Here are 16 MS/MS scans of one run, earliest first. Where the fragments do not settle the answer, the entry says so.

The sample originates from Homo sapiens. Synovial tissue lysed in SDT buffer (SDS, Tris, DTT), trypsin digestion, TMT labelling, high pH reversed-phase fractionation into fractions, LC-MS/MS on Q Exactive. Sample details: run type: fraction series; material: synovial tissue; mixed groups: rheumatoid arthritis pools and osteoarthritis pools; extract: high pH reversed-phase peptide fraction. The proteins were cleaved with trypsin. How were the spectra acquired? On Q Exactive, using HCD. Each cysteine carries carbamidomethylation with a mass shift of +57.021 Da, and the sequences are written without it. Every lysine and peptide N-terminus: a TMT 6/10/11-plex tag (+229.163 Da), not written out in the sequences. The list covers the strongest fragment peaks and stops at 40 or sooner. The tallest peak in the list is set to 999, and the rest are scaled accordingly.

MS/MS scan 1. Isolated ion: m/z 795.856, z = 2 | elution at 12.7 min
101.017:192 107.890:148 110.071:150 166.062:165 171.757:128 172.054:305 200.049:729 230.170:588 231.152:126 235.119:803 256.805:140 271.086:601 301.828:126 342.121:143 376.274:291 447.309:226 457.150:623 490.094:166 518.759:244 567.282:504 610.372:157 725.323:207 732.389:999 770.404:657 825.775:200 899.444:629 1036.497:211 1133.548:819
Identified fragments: no assignments
Likeliest peptide: unassigned

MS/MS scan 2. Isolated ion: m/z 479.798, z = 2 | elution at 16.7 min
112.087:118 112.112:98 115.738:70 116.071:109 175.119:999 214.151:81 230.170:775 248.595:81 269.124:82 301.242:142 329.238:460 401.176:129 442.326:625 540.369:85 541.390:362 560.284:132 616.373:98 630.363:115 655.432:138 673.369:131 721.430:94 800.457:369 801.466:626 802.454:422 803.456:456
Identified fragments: no assignments
Likeliest peptide: unassigned

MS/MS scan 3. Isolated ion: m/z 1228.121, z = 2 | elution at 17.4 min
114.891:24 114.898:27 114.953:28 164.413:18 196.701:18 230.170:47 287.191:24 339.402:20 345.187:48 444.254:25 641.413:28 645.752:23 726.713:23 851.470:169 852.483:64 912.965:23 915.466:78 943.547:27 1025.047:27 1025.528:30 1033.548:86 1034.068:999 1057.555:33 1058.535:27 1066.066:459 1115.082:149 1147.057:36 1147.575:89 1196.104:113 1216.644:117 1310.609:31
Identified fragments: no assignments
Likeliest peptide: unassigned

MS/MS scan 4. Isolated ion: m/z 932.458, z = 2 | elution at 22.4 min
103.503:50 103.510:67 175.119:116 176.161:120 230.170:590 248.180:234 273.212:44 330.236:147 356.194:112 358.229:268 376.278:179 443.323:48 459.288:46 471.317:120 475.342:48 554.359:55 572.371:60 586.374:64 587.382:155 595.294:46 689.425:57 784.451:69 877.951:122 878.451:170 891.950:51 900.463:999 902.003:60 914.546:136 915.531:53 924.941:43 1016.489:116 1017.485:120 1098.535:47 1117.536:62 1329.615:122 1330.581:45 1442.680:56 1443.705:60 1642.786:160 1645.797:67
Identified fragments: 175.119 -> y1, 230.170 -> whole tag, 330.236 -> a1, 356.194 -> y3-NH3, 358.229 -> b1, 443.323 -> a2, 471.317 -> b2, 900.463 -> p-CH4SO++, 1016.489 -> y9, 1017.485 -> y9 isotope, 1117.536 -> y10, 1329.615 -> y12-CH4SO
Likeliest peptide: QLM(ox)ETPANEMTPTR
Confidence: 75%
Other contenders: something unlisted, probability 25%

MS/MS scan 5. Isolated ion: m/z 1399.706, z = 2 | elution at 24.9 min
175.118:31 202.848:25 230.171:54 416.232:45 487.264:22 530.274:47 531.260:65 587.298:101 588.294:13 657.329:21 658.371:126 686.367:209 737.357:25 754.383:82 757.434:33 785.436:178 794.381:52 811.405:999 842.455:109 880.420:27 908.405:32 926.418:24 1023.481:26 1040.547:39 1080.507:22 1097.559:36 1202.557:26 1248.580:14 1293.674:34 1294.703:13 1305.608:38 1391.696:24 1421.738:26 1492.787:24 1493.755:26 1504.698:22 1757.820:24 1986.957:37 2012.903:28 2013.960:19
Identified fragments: no assignments
Likeliest peptide: no reliable match

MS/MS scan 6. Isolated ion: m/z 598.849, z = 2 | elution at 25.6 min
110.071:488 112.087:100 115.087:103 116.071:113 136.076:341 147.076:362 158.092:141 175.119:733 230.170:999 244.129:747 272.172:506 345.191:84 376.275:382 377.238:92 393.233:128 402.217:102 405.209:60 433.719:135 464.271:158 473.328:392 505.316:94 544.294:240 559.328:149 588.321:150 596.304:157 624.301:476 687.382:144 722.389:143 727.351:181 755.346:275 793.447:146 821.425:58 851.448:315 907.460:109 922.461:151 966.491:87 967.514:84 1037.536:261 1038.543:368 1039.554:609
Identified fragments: no assignments
Likeliest peptide: no reliable match

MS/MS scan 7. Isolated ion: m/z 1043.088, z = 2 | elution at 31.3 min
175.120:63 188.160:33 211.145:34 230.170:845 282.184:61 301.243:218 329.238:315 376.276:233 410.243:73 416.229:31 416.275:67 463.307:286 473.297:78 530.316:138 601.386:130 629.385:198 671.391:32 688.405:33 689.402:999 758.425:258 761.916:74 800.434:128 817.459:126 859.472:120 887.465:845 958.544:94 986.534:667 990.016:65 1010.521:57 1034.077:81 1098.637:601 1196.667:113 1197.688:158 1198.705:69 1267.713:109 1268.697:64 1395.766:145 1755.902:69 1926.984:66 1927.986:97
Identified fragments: no assignments
Likeliest peptide: unknown

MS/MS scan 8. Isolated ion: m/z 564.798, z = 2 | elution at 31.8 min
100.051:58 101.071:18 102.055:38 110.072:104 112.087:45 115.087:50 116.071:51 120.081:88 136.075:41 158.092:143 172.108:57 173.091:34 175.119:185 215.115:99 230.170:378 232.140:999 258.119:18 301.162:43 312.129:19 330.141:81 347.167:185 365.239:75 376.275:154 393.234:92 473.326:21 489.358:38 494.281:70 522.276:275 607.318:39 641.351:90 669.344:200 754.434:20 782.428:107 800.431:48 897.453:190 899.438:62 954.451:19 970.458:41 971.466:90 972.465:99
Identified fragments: 102.055 -> E immonium, 112.087 -> R-NH3 immonium, 120.081 -> F immonium, 136.075 -> Y immonium, 158.092 -> y1-NH3, 175.119 -> y1, 215.115 -> y2-NH3, 230.170 -> whole tag, 232.140 -> y2, 330.141 -> y3-NH3, 347.167 -> y3, 365.239 -> a1, 393.234 -> b1, 754.434 -> a4, 782.428 -> b4, 897.453 -> b5
Likeliest peptide: YFIEDGR
Confidence: 40%
Other contenders: something unlisted, probability 60%

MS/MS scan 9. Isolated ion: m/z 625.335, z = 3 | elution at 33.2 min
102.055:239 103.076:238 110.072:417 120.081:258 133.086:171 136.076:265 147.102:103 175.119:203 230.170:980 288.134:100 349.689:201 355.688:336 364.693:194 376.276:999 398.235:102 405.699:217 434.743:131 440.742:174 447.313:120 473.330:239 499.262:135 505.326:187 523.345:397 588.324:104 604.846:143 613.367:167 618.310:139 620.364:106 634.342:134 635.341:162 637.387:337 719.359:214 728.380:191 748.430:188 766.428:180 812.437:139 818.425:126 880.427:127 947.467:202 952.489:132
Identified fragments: no assignments
Likeliest peptide: no peptide assigned

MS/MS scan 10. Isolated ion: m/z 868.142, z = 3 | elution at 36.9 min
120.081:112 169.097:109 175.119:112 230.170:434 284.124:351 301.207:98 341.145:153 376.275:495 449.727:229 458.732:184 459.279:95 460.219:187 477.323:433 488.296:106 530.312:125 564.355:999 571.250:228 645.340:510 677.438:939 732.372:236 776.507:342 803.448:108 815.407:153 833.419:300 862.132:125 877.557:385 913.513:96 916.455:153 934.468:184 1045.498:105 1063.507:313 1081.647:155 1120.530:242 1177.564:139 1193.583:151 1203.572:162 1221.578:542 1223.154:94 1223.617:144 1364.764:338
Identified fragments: no assignments
Likeliest peptide: unidentified

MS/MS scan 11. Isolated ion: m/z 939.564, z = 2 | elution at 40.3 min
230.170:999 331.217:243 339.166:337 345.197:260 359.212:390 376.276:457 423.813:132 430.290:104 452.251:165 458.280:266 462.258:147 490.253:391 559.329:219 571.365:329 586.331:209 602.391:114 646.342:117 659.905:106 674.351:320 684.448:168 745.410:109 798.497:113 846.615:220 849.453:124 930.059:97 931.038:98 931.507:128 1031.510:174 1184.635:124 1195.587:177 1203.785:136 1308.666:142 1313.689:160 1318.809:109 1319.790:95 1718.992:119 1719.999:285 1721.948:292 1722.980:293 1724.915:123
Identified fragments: no assignments
Likeliest peptide: no peptide assigned

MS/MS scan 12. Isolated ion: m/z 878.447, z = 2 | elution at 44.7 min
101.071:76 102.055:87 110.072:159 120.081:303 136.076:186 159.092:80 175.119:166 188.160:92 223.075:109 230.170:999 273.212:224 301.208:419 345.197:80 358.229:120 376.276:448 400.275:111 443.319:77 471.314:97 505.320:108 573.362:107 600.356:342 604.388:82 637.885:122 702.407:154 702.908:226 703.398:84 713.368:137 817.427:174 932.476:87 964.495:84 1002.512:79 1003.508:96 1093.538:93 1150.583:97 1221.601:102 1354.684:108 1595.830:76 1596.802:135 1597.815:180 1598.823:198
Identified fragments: no assignments
Likeliest peptide: unknown

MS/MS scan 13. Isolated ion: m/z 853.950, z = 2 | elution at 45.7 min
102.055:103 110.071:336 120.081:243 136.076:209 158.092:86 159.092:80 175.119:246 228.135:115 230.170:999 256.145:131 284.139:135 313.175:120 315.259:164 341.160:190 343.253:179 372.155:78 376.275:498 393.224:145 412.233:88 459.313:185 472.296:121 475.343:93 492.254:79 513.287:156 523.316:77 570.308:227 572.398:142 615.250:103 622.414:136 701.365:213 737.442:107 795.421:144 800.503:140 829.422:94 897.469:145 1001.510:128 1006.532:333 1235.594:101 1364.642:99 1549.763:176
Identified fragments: 102.055 -> E immonium, 120.081 -> F immonium, 158.092 -> y1-NH3, 175.119 -> y1, 230.170 -> whole tag, 315.259 -> a1, 343.253 -> b1, 393.224 -> y3, 472.296 -> b2, 701.365 -> b4, 829.422 -> b6, 1001.510 -> b8, 1006.532 -> y10, 1235.594 -> y12, 1364.642 -> y13
Likeliest peptide: LENDGATALAEAFR
Confidence: 99%
Other contenders: nothing close
Modified residues: only the fixed ones
Molecular formula: C71[13C]4H120N19[15N]O25
Share of listed intensity explained: 46%
Organism: Homo sapiens

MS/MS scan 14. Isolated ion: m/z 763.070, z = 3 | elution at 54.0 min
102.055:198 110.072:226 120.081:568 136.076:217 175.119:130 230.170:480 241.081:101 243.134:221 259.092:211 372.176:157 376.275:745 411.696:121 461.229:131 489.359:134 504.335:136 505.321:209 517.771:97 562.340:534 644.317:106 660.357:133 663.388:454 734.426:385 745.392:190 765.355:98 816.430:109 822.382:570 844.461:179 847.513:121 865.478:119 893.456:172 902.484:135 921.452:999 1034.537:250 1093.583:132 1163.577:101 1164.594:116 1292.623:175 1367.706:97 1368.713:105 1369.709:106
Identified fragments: no assignments
Likeliest peptide: no peptide assigned

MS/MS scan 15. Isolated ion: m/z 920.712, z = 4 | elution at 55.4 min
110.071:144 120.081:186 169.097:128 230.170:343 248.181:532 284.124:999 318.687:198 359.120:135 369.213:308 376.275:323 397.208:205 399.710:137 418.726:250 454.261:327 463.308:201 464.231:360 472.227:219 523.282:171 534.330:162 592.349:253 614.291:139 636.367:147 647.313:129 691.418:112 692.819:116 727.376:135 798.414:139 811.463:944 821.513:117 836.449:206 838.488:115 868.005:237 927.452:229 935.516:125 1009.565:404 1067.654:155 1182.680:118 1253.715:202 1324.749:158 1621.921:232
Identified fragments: no assignments
Likeliest peptide: unknown

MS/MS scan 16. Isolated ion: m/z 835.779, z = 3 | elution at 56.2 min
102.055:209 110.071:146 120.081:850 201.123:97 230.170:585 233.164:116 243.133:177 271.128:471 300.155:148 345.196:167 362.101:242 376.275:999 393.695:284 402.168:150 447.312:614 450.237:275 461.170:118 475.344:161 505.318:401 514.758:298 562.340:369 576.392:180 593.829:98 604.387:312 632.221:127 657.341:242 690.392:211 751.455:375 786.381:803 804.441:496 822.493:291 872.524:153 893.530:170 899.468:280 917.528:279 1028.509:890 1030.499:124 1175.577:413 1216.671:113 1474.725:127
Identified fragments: no assignments
Likeliest peptide: not identified